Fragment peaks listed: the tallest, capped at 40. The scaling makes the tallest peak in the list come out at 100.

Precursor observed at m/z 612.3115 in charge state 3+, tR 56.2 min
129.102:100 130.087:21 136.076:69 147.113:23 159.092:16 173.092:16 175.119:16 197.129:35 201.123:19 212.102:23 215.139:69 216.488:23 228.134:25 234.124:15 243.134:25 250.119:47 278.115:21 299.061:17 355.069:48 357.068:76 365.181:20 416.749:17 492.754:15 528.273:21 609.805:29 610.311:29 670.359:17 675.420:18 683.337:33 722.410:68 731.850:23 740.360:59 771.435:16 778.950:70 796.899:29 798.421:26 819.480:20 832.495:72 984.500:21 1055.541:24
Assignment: ELLNFYAWQHRETK, probability 99%
Elemental formula: C85H123N23O23
Intensity explained: 49%
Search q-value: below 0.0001
Species: Mus musculus
Precursor neutral mass: 1833.913 Da
Residues whose order the peaks leave open: E1-L2, H10-T13
Peak assignments: 129.10 y1-H2O; 130.09 y1-NH3; 136.08 immonium Y; 147.11 y1; 159.09 immonium W; 215.14 a2; 243.13 b2; 492.75 y7++; 528.27 y8++; 609.81 y9++; 610.31 y9++ isotope; 670.36 y5; 683.34 y10++; 731.85 y11-NH3++; 740.36 y11++; 796.90 y12++; 798.42 y6; 984.50 y7; 1055.54 y8

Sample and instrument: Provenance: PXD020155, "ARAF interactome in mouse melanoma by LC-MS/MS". Taxonomy: Mus musculus. Recorded for this sample: strain: NRAS-mutated mouse melanoma cells; material: cultured melanoma cells; medium: HAM F-12 with 10% fetal bovine serum; extract: anti-ARAF immunoprecipitation, on-bead tryptic digest. Digestion was done with trypsin. Note that the data were acquired on Q Exactive HF-X with HCD fragmentation.